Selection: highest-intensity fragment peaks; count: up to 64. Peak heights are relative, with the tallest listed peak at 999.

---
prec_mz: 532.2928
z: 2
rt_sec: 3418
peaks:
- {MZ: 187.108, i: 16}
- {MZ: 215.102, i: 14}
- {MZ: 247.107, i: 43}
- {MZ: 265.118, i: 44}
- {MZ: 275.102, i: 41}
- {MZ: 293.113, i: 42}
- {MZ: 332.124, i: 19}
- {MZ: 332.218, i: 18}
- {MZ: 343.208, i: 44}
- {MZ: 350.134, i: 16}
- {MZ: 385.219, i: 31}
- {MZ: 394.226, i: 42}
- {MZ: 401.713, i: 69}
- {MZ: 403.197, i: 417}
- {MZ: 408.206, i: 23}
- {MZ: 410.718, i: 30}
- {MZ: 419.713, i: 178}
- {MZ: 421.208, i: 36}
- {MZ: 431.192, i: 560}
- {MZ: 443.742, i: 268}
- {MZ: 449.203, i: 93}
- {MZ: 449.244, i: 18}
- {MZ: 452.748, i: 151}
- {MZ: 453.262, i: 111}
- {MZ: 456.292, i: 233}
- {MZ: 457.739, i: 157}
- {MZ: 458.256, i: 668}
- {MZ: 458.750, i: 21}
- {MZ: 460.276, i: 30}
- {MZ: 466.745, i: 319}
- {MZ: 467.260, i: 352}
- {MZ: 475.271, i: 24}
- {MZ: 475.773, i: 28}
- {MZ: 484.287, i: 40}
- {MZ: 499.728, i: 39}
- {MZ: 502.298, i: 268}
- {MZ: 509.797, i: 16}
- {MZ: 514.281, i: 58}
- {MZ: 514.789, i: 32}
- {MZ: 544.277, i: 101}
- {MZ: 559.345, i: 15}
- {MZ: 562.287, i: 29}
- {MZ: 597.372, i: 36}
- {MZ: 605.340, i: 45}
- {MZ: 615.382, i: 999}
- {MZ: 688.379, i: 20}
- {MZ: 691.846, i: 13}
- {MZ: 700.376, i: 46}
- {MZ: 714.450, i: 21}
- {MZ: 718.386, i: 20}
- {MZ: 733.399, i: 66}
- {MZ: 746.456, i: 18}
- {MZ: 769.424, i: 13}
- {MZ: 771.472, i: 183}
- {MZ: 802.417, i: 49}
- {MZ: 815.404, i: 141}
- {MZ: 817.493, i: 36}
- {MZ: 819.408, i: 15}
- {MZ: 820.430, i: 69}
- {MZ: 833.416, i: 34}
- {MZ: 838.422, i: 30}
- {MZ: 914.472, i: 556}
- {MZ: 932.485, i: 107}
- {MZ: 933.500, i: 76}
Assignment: EYGVIRDVL
Estimated confidence: secure
Modifications: none; Calculated mass: 1062.5710 Da; Matched intensity: 54%; Bond coverage: 7 of 8; Species: Homo sapiens; Residues whose order the peaks leave open: E1-Y2
Ions assigned: 502.298: y4, 615.382: y5, 714.450: y6, 771.472: y7, 293.113: b2, 350.134: b3, 449.203: b4, 562.287: b5, 718.386: b6, 833.416: b7, 932.485: b8, 466.745: b8²⁺, 484.287: y4-H2O, 597.372: y5-H2O, 275.102: b2-H2O, 332.124: b3-H2O, 431.192: b4-H2O, 544.277: b5-H2O, 700.376: b6-H2O, 815.404: b7-H2O, 408.206: b7-H2O²⁺, 914.472: b8-H2O, 457.739: b8-H2O²⁺, 265.118: a2, 421.208: a4, 187.108: int(DV-CO), 215.102: int(DV), 385.219: int(IRD)

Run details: The analysed material came from Homo sapiens. Recorded for this sample: extract: HLA ligand immunoaffinity purification; method: Orbitrap Fusion Lumos DDA. Note that the peptides were measured with no protease digestion. MS2 fragmentation method: CID.